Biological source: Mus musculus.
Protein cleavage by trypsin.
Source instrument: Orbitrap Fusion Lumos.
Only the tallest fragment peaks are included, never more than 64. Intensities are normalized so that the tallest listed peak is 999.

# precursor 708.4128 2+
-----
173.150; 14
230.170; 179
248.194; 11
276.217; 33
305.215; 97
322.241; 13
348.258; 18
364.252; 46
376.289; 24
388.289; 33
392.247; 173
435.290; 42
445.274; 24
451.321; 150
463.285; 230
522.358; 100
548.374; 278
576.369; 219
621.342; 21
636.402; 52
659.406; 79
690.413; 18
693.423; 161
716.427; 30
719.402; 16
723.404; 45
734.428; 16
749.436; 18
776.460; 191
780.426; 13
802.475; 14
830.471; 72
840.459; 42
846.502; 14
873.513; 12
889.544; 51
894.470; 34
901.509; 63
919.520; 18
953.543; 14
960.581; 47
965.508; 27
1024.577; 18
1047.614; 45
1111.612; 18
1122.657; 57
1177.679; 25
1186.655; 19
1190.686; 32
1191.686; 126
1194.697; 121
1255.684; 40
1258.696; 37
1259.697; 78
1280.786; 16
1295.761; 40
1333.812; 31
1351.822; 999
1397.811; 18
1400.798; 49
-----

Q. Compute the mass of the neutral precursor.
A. 1414.811 Da, which is the difference m/z − 1.00728 multiplied by 2.

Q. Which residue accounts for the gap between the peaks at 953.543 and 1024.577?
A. The gap equals 71.034 and corresponds to alanine (A), which has a residue mass of 71.037.

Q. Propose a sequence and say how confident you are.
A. (+304.21)-SAIM(+15.99)GNAK(+304.21)
Posterior probability: 0.99

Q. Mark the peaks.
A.
* 548.374 = a(3)+
* 463.285 = b(2)+
* 576.369 = b(3)+
* 776.460 = y(5)-CH4SO+
* 392.247 = b(1)+
* 693.423 = y(4)+
* 451.321 = y(1)+
* 522.358 = y(2)+
* 305.215 = whole tag
* 659.406 = b(4)-CH4SO+
* 830.471 = b(6)-CH4SO+
* 901.509 = b(7)-CH4SO+
* 636.402 = y(3)+
* 889.544 = y(6)-CH4SO+
* 960.581 = y(7)-CH4SO+
* 364.252 = a(1)+
* 723.404 = b(4)+
* 435.290 = a(2)+
* 840.459 = y(5)+
* 894.470 = b(6)+
* 716.427 = b(5)-CH4SO+
* 965.508 = b(7)+
* 445.274 = b(2)-H2O+
* 1024.577 = y(7)+
* 953.543 = y(6)+
* 780.426 = b(5)+

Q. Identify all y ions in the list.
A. y1, y2, y3, y4, y5, y6 and y7.

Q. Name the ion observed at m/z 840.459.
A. That peak, m/z 840.459, is y(5)+: the last 5 residues (MGNAK), charge 1+.